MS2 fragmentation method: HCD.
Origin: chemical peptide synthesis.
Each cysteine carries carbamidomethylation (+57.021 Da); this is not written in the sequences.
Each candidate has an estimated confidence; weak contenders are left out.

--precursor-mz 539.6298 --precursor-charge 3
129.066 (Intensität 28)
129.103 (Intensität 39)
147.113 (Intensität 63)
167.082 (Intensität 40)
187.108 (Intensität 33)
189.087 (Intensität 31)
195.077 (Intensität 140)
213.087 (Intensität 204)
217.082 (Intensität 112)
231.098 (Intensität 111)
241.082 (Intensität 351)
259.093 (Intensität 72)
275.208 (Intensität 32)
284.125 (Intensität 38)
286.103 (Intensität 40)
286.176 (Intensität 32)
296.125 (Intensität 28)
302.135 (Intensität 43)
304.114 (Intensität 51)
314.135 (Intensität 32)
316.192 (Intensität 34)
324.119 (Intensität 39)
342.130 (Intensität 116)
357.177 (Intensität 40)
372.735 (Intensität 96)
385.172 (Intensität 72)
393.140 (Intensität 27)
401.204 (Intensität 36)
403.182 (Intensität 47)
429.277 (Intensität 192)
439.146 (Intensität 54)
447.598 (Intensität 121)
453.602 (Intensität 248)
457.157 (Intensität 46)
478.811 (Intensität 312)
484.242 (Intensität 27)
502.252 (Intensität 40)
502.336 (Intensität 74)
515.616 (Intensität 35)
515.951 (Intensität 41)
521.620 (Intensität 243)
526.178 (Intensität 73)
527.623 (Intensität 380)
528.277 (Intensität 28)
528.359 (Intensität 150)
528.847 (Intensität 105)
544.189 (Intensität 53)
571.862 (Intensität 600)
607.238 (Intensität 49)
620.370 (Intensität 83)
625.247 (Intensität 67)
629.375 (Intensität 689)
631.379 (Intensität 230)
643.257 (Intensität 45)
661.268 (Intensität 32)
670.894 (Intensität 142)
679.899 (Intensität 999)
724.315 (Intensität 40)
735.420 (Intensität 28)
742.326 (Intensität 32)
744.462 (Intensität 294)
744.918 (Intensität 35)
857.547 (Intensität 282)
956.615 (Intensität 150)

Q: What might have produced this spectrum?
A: EETDSVVLIENLKK (99%)

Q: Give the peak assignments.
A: [(147.113, "y1+"), (275.208, "y2+"), (502.336, "y4+"), (631.379, "y5+"), (316.192, "y5++"), (744.462, "y6+"), (372.735, "y6++"), (857.547, "y7+"), (429.277, "y7++"), (956.615, "y8+"), (478.811, "y8++"), (571.862, "y10++"), (629.375, "y11++"), (679.899, "y12++"), (453.602, "y12+++"), (259.093, "b2+"), (661.268, "b6+"), (129.103, "y1-H2O+"), (620.370, "y11-H2O++"), (670.894, "y12-H2O++"), (735.420, "y13-H2O++"), (241.082, "b2-H2O+"), (342.130, "b3-H2O+"), (457.157, "b4-H2O+"), (544.189, "b5-H2O+"), (643.257, "b6-H2O+"), (742.326, "b7-H2O+"), (231.098, "a2+"), (187.108, "SV internal"), (189.087, "TD-CO internal"), (217.082, "TD internal"), (284.125, "DSV-H2O internal"), (286.103, "TDS-H2O internal"), (286.176, "SVV internal"), (302.135, "DSV internal"), (304.114, "TDS internal"), (357.177, "IEN internal"), (401.204, "DSVV internal"), (403.182, "TDSV internal")]